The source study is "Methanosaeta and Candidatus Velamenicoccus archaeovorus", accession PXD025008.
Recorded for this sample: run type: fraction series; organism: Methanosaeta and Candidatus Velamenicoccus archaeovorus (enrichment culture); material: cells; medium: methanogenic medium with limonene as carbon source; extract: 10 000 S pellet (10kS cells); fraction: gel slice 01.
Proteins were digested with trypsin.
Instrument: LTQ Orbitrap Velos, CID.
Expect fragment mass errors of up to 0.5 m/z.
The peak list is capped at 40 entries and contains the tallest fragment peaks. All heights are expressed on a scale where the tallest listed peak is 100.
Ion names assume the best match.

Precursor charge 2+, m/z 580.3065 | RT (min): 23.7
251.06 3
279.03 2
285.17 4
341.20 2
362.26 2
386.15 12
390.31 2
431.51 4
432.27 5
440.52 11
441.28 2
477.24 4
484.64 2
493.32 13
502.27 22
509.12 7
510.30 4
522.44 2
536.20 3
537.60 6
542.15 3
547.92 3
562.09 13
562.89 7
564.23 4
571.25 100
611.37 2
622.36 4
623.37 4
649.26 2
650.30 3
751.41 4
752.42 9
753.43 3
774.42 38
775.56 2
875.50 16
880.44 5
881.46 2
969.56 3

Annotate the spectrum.
390.31 = y4; 477.24 = y5 +S; 564.23 = y6 +S; 774.42 = y8 +PL; 875.50 = y9 +T; 502.27 = y10++ +Q; 386.15 = b4; 493.32 = y10-H2O++; 752.42 = b8-H2O; 571.25 = precursor-H2O++; 775.56 = y8 isotope

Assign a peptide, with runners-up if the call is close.
GVQTPLSSSAGR, 0.99

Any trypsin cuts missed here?
No site was missed.